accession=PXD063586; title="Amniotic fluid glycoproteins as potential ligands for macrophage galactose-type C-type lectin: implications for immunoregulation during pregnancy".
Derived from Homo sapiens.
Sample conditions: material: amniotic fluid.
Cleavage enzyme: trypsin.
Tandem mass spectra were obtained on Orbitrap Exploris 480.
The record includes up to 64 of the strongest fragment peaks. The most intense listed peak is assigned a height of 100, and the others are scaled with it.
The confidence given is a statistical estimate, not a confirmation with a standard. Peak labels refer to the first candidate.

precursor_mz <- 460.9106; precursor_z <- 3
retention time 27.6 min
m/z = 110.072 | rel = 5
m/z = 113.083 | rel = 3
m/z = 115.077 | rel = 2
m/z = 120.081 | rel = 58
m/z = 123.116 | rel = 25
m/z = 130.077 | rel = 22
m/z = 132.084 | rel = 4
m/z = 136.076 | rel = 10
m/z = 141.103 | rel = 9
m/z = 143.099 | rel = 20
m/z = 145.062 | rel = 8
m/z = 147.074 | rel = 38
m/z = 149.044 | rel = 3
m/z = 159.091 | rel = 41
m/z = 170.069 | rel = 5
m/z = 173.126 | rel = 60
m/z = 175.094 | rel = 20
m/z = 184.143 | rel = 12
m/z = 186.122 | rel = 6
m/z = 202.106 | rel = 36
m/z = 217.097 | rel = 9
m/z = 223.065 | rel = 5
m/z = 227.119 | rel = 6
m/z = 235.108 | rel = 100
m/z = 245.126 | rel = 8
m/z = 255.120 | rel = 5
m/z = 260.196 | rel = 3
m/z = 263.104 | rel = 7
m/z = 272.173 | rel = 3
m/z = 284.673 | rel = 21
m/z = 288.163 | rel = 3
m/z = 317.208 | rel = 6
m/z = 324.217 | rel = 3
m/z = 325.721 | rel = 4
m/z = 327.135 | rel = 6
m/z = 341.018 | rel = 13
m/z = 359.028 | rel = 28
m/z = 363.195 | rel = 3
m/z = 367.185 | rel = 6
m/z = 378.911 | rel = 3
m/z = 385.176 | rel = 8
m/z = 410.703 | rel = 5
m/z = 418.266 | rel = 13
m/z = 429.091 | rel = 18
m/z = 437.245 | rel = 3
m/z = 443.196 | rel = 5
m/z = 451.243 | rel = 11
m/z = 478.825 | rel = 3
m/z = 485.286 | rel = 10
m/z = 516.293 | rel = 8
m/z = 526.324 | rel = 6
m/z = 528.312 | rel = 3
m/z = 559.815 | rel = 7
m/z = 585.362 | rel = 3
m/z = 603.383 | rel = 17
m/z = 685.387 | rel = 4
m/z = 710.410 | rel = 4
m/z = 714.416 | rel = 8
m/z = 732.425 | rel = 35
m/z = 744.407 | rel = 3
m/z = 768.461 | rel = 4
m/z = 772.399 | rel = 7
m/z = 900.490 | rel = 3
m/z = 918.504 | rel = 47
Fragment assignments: 260.196 (y2) | 418.266 (y4) | 603.383 (y5) | 732.425 (y6) | 918.504 (y7) | 516.293 (y8++) | 559.815 (y9++) | 263.104 (b2) | 714.416 (y6-H2O) | 900.490 (y7-H2O) | 451.243 (y7-NH3++) | 235.108 (a2) | 120.081 (immonium F) | 159.091 (immonium W)
Sequences that fit:
1. DFSLWEK[+57.0215]TGLK | 90%
Elemental formula: C64H97N15O19; Precursor mass error: +1.1 ppm; Explained intensity: 42%; Cleavages seen: 7 of 10; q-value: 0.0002; Taxon: Homo sapiens; Order not fixed by the main ion series: D1-F2, T8-G9, L10-K11